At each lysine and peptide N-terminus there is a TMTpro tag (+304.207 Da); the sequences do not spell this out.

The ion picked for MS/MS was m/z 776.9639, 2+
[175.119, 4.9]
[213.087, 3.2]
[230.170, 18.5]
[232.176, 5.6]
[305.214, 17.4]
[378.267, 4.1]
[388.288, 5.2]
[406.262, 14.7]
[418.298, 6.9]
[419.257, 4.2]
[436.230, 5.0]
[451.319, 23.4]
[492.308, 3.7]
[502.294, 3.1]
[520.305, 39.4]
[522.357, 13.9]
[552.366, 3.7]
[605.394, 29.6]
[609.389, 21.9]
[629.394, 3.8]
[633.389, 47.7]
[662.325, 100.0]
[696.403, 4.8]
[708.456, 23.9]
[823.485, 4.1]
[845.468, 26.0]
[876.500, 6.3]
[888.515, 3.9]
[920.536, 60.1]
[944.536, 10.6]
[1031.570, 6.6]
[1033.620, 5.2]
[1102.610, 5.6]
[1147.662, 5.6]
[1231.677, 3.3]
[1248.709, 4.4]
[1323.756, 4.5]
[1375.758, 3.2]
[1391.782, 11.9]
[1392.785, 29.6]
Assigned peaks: [(920.536, "y6"), (633.389, "b3"), (520.305, "b2"), (605.394, "a3"), (845.468, "b5"), (708.456, "y4"), (451.319, "y1"), (609.389, "y3"), (305.214, "intact tag"), (406.262, "b1"), (522.357, "y2"), (944.536, "b6"), (1031.570, "b7"), (1147.662, "y8"), (1102.610, "b8"), (1033.620, "y7"), (378.267, "a1"), (823.485, "y5"), (492.308, "a2"), (213.087, "int PD"), (502.294, "b2-H2O")]
Hits:
- TNLPDVSAK (confident)
Modified residues: only the fixed ones | Elemental formula: C56[13C]14H119N13[15N]4O21 | Calculated mass: 1551.9118 Da | Bonds covered: 8 of 8 | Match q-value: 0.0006 | Source protein: Ketohexokinase (Khk, P97328) | Neutral mass: 1551.913 Da | Cleavage: one end was not made by the enzyme | Order not fixed by the main ion series: none

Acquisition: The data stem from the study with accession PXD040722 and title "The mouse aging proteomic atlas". Taxonomy: Mus musculus. Sample conditions: strain: C57BL/6J; genotype: wild type; mixed in run: ages 6, 15, 24 and 30 months. Digestion of the proteins employed trypsin. Tandem mass spectra were obtained on Orbitrap Fusion Lumos.